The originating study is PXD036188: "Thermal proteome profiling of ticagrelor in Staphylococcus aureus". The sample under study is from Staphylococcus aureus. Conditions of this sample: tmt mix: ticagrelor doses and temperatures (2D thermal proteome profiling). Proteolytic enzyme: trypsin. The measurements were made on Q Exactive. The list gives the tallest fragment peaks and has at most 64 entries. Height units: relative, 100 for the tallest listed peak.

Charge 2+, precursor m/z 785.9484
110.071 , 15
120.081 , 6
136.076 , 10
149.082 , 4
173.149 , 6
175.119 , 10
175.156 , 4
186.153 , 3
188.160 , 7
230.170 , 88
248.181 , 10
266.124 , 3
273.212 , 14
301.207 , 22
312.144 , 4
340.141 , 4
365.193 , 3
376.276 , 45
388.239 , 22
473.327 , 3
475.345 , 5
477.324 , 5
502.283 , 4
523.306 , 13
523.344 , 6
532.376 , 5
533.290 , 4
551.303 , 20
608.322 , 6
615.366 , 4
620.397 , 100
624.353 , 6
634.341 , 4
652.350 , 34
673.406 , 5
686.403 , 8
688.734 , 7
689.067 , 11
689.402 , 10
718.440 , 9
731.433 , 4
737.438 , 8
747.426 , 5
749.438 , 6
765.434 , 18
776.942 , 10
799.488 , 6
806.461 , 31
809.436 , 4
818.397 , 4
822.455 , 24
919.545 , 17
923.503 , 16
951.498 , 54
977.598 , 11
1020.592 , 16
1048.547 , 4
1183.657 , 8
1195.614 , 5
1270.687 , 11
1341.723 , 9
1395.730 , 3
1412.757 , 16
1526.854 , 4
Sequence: (tmt)-ASYTLGEPFK(tmt) [high]
Modifications: a TMT 6/10/11-plex tag on the N-terminus and a TMT 6/10/11-plex tag on K10; Elemental formula: C68[13C]8H117N13[15N]2O20; Calculated monoisotopic mass: 1569.8808 Da; Bonds covered: 9 of 9; Order taken from the database: none
Labelled peaks:
y3 620.397
cleaved tag 230.170
b7 951.498
y1 376.276
b4 652.350
y5 806.461
b6 822.455
b2 388.239
b1 301.207
b3 551.303
b5 765.434
y6 919.545
a7 923.503
y7 1020.592
a1 273.212
a3 523.306
y9 1270.687
immonium Y 136.076
precursor-H2O++ 776.942
a5 737.438
y8 1183.657
a4 624.353
immonium F 120.081
y4 749.438
y2 523.344
b5-H2O 747.426
b9 1195.614
y7-NH3++ 502.283
b8 1048.547
b4-H2O 634.341
y4-H2O 731.433
b3-H2O 533.290